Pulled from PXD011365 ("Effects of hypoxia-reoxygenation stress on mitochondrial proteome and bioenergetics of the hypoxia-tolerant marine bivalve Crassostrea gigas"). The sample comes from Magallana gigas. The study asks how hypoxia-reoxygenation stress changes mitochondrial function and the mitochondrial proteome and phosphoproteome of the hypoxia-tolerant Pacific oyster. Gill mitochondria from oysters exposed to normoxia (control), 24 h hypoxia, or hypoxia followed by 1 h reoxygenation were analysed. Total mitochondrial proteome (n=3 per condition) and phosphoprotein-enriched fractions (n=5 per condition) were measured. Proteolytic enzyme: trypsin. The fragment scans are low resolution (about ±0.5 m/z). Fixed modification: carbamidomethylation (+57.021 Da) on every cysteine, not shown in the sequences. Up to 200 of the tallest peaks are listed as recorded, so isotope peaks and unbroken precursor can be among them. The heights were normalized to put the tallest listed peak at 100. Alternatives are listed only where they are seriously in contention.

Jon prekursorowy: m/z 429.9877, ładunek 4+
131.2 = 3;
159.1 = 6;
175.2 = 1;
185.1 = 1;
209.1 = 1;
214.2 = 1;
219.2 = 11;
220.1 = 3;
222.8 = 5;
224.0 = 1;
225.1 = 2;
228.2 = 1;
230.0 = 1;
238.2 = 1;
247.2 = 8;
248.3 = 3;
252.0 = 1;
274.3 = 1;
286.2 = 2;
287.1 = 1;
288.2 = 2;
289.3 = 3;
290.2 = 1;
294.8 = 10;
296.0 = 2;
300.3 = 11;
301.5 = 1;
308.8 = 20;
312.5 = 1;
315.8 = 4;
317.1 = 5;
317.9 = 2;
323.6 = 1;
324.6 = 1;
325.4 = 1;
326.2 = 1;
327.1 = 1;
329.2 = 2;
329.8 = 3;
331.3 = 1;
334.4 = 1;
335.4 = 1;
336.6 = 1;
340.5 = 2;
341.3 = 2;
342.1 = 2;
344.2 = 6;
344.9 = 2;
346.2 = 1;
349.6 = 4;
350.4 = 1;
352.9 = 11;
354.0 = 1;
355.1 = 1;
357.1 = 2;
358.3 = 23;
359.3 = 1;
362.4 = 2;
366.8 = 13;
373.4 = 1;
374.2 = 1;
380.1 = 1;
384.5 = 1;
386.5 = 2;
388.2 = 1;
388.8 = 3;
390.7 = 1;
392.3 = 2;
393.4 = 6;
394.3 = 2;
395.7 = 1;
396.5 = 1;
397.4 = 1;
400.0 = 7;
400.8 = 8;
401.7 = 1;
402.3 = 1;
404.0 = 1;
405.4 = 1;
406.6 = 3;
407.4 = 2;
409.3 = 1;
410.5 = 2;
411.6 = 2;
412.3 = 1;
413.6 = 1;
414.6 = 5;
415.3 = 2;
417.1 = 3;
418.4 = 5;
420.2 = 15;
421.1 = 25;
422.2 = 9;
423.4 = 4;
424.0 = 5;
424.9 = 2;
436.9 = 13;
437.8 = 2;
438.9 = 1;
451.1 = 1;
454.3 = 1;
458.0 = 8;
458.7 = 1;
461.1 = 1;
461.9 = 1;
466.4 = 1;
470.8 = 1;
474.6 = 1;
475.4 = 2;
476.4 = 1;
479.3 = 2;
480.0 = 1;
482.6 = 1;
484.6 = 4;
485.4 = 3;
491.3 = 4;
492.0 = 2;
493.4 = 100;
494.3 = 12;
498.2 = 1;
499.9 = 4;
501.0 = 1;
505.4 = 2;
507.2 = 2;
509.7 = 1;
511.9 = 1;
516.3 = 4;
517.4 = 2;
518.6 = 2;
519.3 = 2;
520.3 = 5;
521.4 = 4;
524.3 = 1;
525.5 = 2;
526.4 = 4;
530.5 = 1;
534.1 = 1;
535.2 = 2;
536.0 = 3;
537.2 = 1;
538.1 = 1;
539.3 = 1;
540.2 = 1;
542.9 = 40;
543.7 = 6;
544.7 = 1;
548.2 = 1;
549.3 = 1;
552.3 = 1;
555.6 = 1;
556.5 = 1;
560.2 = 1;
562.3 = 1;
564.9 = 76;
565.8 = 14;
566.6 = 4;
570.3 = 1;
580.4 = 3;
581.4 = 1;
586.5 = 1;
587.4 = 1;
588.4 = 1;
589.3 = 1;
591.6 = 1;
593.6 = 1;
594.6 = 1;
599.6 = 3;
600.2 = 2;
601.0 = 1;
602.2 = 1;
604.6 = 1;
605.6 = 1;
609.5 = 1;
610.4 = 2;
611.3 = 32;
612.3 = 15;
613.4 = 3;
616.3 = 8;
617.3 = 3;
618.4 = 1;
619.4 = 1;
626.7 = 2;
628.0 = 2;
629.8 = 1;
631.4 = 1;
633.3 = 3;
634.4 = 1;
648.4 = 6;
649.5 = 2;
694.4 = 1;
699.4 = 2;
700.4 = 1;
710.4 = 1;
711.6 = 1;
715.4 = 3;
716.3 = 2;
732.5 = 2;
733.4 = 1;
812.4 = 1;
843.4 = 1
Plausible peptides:
1) GLHNPNVLSHQVFVR - confident
PTMs: none; Molecular formula: C77H121N25O20; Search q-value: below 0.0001; Observed mass: 1715.922 Da
Assigned peaks: {"366.8": "b7++", "421.1": "y3", "436.9": "y7++", "458.0": "b9-H2O++", "493.4": "y8++", "519.3": "b5", "520.3": "y4", "542.9": "y9++", "633.3": "b6", "634.4": "b6 isotope", "732.5": "b7", "733.4": "b7 isotope"}